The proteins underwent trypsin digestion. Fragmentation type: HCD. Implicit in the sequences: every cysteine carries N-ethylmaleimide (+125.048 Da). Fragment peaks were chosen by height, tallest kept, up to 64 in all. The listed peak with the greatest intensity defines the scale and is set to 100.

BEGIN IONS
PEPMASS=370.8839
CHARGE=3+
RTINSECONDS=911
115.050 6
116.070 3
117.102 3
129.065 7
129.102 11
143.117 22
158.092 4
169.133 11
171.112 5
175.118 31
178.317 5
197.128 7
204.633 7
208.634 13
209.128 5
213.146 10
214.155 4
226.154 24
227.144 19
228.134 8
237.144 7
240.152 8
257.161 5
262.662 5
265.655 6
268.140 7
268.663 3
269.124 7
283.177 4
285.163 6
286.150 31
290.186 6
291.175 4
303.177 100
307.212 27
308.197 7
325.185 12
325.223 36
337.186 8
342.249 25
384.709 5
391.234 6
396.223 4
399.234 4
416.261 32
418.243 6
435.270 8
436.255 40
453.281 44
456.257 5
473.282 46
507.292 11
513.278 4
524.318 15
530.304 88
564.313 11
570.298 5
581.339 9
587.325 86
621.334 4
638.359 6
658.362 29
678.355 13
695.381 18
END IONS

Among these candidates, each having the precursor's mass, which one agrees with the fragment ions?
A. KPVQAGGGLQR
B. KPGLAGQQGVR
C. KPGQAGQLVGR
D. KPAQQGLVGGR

A
Totals of matched b and y ions: 20 for A, 6 for B, 3 for C and 2 for D.

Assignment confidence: firm, 99%
Explained peaks:
* 115.050 = GG internal
* 129.065 = AG internal
* 143.117 = GL-CO internal
* 158.092 = y1-NH3
* 169.133 = PV-CO internal
* 171.112 = GL internal
* 175.118 = y1
* 197.128 = PV internal
* 208.634 = y3++
* 209.128 = b2-NH3
* 226.154 = b2
* 227.144 = b4++
* 228.134 = VQ internal
* 237.144 = y4++
* 262.662 = b5++
* 265.655 = y5++
* 286.150 = y2-NH3
* 291.175 = b6++
* 303.177 = y2
* 307.212 = b3-H2O
* 308.197 = b3-NH3
* 325.185 = PVQ internal
* 325.223 = b3
* 396.223 = b9-NH3++
* 399.234 = y3-NH3
* 416.261 = y3
* 435.270 = b4-H2O
* 436.255 = b4-NH3
* 453.281 = b4
* 456.257 = y4-NH3
* 473.282 = y4
* 507.292 = b5-NH3
* 513.278 = y5-NH3
* 524.318 = b5
* 530.304 = y5
* 564.313 = b6-NH3
* 570.298 = y6-NH3
* 581.339 = b6
* 587.325 = y6
* 621.334 = b7-NH3
* 638.359 = b7
* 658.362 = y7
* 678.355 = b8-NH3
* 695.381 = b8